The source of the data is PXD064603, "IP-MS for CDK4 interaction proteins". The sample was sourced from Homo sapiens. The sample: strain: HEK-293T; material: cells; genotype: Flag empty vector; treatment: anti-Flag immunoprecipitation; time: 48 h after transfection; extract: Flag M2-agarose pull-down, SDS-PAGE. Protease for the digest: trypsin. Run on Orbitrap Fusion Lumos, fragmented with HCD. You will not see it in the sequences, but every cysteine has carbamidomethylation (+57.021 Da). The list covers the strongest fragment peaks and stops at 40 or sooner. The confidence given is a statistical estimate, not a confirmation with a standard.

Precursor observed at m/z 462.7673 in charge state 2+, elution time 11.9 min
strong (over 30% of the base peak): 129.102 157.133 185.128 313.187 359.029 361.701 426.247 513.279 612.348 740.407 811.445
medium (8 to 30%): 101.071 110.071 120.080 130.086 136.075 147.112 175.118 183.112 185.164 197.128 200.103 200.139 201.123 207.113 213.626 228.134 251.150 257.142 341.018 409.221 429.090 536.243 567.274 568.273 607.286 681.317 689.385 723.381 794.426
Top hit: IAQVSPGPR
Probability correct: 0.99
Mods: none; Intensity explained: 69%; Bond coverage: 6 of 8; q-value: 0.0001; Organism: Homo sapiens; Measured neutral mass: 923.520 Da; Residues the ladder does not order: P6-P8
Annotated peaks: [(101.07, "Imm-Q"), (157.13, "a2"), (175.12, "y1"), (185.13, "b2"), (200.10, "internal AQ"), (200.14, "internal QV-CO"), (213.63, "y4 2+"), (228.13, "internal QV"), (257.14, "y5 2+"), (313.19, "b3"), (361.70, "y7-H2O 2+"), (409.22, "y4-NH3"), (426.25, "y4"), (513.28, "y5"), (612.35, "y6"), (723.38, "y7-NH3"), (740.41, "y7"), (794.43, "y8-NH3"), (811.45, "y8")]